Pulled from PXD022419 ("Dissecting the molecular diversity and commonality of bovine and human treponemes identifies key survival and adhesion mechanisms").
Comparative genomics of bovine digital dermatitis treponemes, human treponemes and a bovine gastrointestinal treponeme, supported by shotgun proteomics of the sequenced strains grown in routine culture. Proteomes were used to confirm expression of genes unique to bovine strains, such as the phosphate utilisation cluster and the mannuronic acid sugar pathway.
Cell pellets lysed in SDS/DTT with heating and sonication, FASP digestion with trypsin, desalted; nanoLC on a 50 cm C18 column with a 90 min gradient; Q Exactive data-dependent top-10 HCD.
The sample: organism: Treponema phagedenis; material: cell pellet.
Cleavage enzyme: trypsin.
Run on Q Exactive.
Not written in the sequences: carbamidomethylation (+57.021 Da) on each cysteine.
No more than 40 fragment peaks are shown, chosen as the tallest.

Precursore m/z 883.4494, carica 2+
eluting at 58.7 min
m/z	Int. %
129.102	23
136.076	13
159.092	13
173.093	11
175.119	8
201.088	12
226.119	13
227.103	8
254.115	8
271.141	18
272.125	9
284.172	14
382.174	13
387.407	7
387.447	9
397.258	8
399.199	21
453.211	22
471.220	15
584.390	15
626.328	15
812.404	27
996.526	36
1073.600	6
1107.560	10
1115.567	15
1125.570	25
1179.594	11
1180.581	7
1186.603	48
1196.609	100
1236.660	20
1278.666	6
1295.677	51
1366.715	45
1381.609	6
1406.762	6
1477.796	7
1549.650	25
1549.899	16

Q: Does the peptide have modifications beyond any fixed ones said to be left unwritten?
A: Nope.

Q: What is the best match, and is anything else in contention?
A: EAAQAVAELAWNDLHK
Confidence in the match: high

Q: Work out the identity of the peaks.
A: y2 +HK (284.172), y3 +L (397.258), y5 +ND (626.328), y6 +W (812.404), y8 +LA (996.526), y9 +E (1125.570), y10 +A (1196.609), y11 +V (1295.677), y12 +A (1366.715), b2 +EA (201.088), b3 +A (272.125), b5 +QA (471.220), y1-H2O (129.102), y9-H2O (1107.560), b3-H2O (254.115), b4-H2O (382.174), b5-H2O (453.211), a2 (173.093), internal-AAQ (271.141), imm(W) (159.092)

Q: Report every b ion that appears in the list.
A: b2, b3 and b5.

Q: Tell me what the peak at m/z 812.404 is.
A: Peak m/z 812.404 -> y6: the last 6 residues (WNDLHK), charge 1+.

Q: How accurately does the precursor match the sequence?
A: theoretical_mz=883.4470; error=+2.7 ppm.